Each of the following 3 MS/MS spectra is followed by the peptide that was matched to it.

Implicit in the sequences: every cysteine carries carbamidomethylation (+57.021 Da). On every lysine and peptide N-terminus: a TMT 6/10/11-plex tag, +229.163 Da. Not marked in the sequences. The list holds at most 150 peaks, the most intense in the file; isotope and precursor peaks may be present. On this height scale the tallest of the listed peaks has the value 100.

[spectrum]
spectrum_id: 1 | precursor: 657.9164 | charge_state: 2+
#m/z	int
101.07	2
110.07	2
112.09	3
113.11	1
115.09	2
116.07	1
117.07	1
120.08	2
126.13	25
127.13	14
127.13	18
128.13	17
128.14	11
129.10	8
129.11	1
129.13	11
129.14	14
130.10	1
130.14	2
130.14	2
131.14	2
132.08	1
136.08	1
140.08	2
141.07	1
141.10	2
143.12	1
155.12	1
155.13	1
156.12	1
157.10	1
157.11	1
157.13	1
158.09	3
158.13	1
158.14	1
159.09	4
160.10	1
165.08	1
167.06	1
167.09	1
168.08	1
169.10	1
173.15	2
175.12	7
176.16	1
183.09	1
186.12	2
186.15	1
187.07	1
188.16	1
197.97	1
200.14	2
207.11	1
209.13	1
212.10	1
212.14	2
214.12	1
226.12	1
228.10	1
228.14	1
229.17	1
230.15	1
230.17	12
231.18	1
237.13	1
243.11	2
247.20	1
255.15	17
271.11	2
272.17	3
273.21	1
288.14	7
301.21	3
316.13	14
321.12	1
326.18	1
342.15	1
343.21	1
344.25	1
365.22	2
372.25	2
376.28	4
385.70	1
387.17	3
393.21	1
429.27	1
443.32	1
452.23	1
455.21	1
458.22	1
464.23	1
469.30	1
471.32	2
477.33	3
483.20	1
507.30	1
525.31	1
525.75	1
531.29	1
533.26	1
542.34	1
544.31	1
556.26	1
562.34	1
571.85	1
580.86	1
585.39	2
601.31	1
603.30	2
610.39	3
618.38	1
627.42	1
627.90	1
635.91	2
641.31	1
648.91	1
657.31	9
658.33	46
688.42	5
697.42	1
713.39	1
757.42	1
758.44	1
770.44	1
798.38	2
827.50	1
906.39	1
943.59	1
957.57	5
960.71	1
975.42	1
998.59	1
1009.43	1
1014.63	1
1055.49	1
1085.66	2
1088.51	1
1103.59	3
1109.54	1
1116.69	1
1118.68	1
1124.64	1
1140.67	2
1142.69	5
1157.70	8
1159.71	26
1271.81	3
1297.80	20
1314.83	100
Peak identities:
y1+	376.28
y2+	477.33
y4+	688.42
y6+	943.59
y7+	1014.63
b1+	301.21
b2+	372.25
b3+	471.32
b4+	627.42
y5-NH3+	827.50
b4-NH3+	610.39
a1+	273.21
a2+	344.25
a3+	443.32
parent-H2O++	648.91
parent+	1314.83
R-NH3 immonium	112.09
R immonium	129.11
intact tag	230.17
tag reporter	126.13
tag reporter	127.13
tag reporter	127.13
tag reporter	128.13
tag reporter	128.14
tag reporter	129.13
tag reporter	129.14
tag reporter	130.14
tag reporter	130.14
tag reporter	131.14
intact tag isotope	231.18
Likeliest peptide: AAVRPNTK
Match probability: 90%

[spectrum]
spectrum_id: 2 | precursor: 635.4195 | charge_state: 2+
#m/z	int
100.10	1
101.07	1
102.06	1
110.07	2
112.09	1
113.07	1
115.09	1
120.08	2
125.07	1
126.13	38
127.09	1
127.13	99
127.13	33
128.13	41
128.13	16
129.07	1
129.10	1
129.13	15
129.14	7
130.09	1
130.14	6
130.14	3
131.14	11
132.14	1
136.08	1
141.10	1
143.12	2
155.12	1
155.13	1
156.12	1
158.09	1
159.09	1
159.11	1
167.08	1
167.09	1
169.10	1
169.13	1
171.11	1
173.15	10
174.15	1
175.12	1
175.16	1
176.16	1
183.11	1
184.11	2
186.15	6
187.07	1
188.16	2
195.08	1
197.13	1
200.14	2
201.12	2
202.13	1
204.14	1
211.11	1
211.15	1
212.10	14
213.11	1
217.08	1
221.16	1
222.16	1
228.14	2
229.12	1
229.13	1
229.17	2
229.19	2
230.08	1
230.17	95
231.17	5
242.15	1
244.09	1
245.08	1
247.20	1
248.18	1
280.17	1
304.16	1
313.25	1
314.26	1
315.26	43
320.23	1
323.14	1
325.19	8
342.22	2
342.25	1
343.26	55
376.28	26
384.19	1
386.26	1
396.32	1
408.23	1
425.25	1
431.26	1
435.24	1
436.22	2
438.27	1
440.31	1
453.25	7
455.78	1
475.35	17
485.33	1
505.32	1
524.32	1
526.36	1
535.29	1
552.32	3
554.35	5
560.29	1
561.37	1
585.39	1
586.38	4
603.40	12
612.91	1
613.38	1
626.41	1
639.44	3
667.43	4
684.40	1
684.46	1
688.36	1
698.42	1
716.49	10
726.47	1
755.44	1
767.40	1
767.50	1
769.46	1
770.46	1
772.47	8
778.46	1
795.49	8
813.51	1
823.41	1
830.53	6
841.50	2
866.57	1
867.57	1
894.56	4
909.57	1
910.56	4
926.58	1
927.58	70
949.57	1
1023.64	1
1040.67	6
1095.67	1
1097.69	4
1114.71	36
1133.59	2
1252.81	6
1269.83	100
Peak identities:
y1+	376.28
y2+	475.35
y3+	603.40
y4+	716.49
y5+	830.53
y6+	927.58
b1+	343.26
b2+	440.31
b3+	554.35
b4+	667.43
b5+	795.49
b6+	894.56
y3-H2O+	585.39
y3-NH3+	586.38
y5-NH3+	813.51
y6-NH3+	910.56
y6-NH3++	455.78
b5-NH3+	778.46
a1+	315.26
a3+	526.36
a4+	639.44
a5+	767.50
a6+	866.57
parent-H2O++	626.41
parent+	1269.83
internal-PN-CO	184.11
internal-NL-CO	200.14
internal-PN	212.10
internal-NL	228.14
internal-LQ	242.15
internal-PNL	325.19
internal-PNLQ	453.25
internal-PNLQV	552.32
Q immonium	101.07
intact tag	230.17
tag reporter	126.13
tag reporter	127.13
tag reporter	127.13
tag reporter	128.13
tag reporter	128.13
tag reporter	129.13
tag reporter	129.14
tag reporter	130.14
tag reporter	130.14
tag reporter	131.14
tag reporter isotope	132.14
internal-PN isotope	213.11
intact tag isotope	231.17
a6+ isotope	867.57
Likeliest peptide: LPNLQVK
Match probability: 99%

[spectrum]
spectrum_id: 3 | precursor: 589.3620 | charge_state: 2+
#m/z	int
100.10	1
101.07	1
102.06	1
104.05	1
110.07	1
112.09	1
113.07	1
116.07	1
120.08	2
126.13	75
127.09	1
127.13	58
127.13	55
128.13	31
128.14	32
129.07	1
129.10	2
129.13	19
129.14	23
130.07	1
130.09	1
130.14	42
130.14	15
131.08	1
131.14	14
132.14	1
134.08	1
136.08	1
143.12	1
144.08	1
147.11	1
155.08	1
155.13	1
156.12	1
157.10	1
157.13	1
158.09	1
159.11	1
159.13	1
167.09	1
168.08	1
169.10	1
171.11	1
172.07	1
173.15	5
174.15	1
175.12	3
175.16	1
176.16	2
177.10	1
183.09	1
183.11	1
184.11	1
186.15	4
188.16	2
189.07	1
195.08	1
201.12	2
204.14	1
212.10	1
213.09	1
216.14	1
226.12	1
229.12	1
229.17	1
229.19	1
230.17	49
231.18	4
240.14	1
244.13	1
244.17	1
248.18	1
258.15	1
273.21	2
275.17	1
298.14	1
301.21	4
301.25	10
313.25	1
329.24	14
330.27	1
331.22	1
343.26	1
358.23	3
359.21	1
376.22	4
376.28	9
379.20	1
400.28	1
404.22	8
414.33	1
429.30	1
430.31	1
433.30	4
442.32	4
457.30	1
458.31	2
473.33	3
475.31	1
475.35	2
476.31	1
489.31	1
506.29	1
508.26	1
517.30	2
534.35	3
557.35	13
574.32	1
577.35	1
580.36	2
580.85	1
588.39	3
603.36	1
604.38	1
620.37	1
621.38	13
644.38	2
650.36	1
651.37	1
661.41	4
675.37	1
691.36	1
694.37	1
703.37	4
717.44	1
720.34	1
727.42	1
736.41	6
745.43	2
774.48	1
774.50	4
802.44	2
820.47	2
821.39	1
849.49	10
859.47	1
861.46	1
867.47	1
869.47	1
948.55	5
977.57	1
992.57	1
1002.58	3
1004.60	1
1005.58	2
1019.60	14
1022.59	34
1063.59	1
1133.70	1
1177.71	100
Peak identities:
y1+	376.28
y2+	433.30
y3+	534.35
y4+	621.38
y5+	736.41
y6+	849.49
b1+	329.24
b2+	442.32
b3+	557.35
b4+	644.38
b5+	745.43
y4-H2O+	603.36
b5-H2O+	727.42
a1+	301.25
a2+	414.33
a5+	717.44
parent-H2O++	580.36
parent-NH3++	580.85
intact tag	230.17
tag reporter	126.13
tag reporter	127.13
tag reporter	127.13
tag reporter	128.13
tag reporter	128.14
tag reporter	129.13
tag reporter	129.14
tag reporter	130.14
tag reporter	130.14
tag reporter	131.14
tag reporter isotope	132.14
intact tag isotope	231.18
Likeliest peptide: VLDSTGK
Match probability: 99%

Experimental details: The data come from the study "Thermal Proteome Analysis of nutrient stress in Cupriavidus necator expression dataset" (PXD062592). Taxon: Cupriavidus necator H16. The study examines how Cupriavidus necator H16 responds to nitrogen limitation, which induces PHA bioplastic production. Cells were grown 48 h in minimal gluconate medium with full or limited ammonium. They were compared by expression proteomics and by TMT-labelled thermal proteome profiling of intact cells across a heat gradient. Proteins were subjected to digestion with trypsin. Spectra from Q Exactive. The software merged each recognised isotope cluster into one peak at charge 1.